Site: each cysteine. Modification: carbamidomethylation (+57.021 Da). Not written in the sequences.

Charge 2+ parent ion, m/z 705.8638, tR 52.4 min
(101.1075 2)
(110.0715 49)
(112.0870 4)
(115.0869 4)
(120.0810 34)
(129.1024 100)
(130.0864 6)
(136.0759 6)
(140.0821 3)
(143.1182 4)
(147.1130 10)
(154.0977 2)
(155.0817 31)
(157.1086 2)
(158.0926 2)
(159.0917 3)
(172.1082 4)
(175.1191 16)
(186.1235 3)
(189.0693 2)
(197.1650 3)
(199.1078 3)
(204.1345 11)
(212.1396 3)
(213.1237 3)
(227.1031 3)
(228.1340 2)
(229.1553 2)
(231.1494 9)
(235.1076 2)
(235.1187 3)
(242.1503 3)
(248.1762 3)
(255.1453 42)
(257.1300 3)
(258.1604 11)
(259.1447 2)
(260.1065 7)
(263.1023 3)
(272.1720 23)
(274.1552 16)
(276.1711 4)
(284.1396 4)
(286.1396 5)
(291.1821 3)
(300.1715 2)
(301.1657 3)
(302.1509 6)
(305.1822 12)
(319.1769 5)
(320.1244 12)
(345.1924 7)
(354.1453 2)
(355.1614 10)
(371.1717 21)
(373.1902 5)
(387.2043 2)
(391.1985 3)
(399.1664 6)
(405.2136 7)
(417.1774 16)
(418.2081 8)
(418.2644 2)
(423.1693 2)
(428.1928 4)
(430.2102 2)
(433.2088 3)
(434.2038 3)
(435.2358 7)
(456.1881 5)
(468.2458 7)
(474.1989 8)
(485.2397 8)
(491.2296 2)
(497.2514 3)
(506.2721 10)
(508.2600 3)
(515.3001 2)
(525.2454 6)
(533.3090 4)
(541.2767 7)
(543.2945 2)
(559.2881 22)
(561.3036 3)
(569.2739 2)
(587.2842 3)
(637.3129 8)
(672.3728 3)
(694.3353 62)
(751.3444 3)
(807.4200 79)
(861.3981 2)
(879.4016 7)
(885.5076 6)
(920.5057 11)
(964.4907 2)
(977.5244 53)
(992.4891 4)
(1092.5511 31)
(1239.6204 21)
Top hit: [+43.0058]-KFDGILGMAYPR
Confidence in the match: very high
Alternative assignments: n/a
Modifications: carbamylation on the N-terminus; Species: Homo sapiens; Neutral mass: 1409.713 Da
Matched peaks:
immonium K: 101.1075
immonium R-NH3: 112.0870
immonium F: 120.0810
immonium Y: 136.0759
y1-H2O+: 157.1086
y1-NH3+: 158.0926
b1+: 172.1082
y1+: 175.1191
internal-GM: 189.0693
internal-AY: 235.1076
y2-NH3+: 255.1453
internal-GMA: 260.1065
internal-FD: 263.1023
y2+: 272.1720
internal-DGI: 286.1396
a2+: 291.1821
b2-H2O+: 301.1657
b2-NH3+: 302.1509
b2+: 319.1769
internal-FDG: 320.1244
internal-LGMA: 373.1902
b3-NH3+: 417.1774
y3-NH3+: 418.2081
internal-GMAY: 423.1693
internal-FDGI: 433.2088
b3+: 434.2038
y3+: 435.2358
b4-NH3+: 474.1989
b4+: 491.2296
y4+: 506.2721
b5-NH3+: 587.2842
y5+: 637.3129
y6+: 694.3353
y7+: 807.4200
y8+: 920.5057
y9+: 977.5244
y10+: 1092.5511
y11+: 1239.6204

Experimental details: Species of origin: Homo sapiens. Recorded for this sample: clinical group: histologically normal; time: adult; material: monocytes; extract: basic reversed-phase peptide fractionation; method: basic reversed-phase fractionation, LTQ Orbitrap Velos; fraction: 01. Fragmentation was done with HCD.